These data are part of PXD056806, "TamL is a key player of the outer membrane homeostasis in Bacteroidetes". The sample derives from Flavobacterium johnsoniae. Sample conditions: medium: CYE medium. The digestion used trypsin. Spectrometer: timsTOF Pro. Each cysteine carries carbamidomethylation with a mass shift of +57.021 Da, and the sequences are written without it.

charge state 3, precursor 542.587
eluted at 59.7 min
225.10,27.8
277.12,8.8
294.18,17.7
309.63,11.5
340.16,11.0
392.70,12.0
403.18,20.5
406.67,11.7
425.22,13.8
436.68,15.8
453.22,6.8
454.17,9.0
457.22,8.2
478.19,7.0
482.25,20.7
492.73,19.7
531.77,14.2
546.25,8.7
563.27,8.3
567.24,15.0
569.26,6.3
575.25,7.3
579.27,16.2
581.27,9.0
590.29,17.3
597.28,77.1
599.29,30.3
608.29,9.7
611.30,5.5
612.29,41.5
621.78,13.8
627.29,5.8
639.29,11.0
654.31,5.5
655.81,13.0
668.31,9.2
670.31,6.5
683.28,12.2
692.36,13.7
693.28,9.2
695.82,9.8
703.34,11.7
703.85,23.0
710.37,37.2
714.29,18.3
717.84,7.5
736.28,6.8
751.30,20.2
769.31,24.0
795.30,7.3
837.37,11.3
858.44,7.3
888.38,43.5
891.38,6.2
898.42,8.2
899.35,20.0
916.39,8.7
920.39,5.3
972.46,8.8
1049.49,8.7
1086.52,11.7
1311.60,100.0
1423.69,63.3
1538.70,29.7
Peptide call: SDLSHNDFLDSTFK, probability 99%
Molecular formula: C71H104N18O26
Share of listed intensity explained: 48%
Bond coverage: 11 of 13
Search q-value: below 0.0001
Measured neutral mass: 1624.739 Da
Order not fixed by the main ion series: S11-T12, F13-K14
Peak assignments:
m/z 597.28: y5
m/z 1423.69: y12
m/z 888.38: a8
m/z 612.29: y10(2+)
m/z 710.37: y6
m/z 1538.70: y13
m/z 225.10: internal SH
m/z 769.31: b7
m/z 482.25: y4
m/z 403.18: b4
m/z 751.30: b7-H2O
m/z 899.35: b8-NH3
m/z 294.18: y2
m/z 579.27: y5-H2O
m/z 692.36: y6-H2O
m/z 655.81: y11(2+)
m/z 703.34: y12-H2O(2+)
m/z 1086.52: y9
m/z 972.46: y8
m/z 916.39: b8